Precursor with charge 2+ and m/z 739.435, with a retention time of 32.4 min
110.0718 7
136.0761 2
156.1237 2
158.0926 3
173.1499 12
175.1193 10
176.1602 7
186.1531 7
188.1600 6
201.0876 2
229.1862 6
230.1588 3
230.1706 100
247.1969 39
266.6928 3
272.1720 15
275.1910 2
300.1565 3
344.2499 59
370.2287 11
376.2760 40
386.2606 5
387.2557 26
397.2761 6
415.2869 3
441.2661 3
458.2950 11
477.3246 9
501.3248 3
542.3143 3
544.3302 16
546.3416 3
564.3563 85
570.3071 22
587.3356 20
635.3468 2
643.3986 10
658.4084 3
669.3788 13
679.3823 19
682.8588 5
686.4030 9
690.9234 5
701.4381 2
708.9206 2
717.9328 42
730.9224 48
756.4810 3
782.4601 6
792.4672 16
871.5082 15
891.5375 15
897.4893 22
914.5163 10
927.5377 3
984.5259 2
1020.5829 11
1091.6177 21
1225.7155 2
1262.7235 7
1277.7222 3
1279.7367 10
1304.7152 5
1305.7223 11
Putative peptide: (tmt)-R(cit)AEVLDSTK(tmt) (90%)
Modifications: a TMT 6/10/11-plex tag on the N-terminus, citrullination on R1 and a TMT 6/10/11-plex tag on K9
Intensity explained: 59%
Cleavages seen: 8 of 8
Labelled peaks:
110.0718 7 n/a
136.0761 2 n/a
156.1237 2 n/a
158.0926 3 n/a
173.1499 12 n/a
175.1193 10 n/a
176.1602 7 n/a
186.1531 7 n/a
188.1600 6 n/a
201.0876 2 AE internal
229.1862 6 n/a
230.1588 3 n/a
230.1706 100 intact tag
247.1969 39 n/a
266.6928 3 n/a
272.1720 15 n/a
275.1910 2 n/a
300.1565 3 AEV internal
344.2499 59 n/a
370.2287 11 n/a
376.2760 40 y1
386.2606 5 n/a
387.2557 26 b1
397.2761 6 n/a
415.2869 3 n/a
441.2661 3 b2-NH3
458.2950 11 b2
477.3246 9 y2
501.3248 3 n/a
542.3143 3 n/a
544.3302 16 n/a
546.3416 3 y3-H2O
564.3563 85 y3
570.3071 22 b3-NH3
587.3356 20 b3
635.3468 2 n/a
643.3986 10 n/a
658.4084 3 a4
669.3788 13 b4-NH3
679.3823 19 y4
682.8588 5 n/a
686.4030 9 b4
690.9234 5 n/a
701.4381 2 n/a
708.9206 2 n/a
717.9328 42 n/a
730.9224 48 precursor-NH3++
756.4810 3 n/a
782.4601 6 b5-NH3
792.4672 16 y5
871.5082 15 n/a
891.5375 15 y6
897.4893 22 b6-NH3
914.5163 10 b6
927.5377 3 n/a
984.5259 2 b7-NH3
1020.5829 11 y7
1091.6177 21 y8
1225.7155 2 n/a
1262.7235 7 n/a
1277.7222 3 n/a
1279.7367 10 n/a
1304.7152 5 n/a
1305.7223 11 n/a

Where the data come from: Organism: Mus musculus. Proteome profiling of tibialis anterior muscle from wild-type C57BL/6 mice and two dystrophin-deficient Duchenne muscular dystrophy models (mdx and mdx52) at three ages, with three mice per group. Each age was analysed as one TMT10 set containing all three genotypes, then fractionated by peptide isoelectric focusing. Sample conditions: strain: C57BL/6 background; material: tibialis anterior muscle; health: mixed: healthy and Duchenne muscular dystrophy models; time: 80 weeks of age; multiplexed genotypes: wild type, mdx, mdx52 (3 mice each); fraction: IEF fraction 37. Proteolytic enzyme: trypsin. Acquisition details: instrument Q Exactive, fragmentation HCD.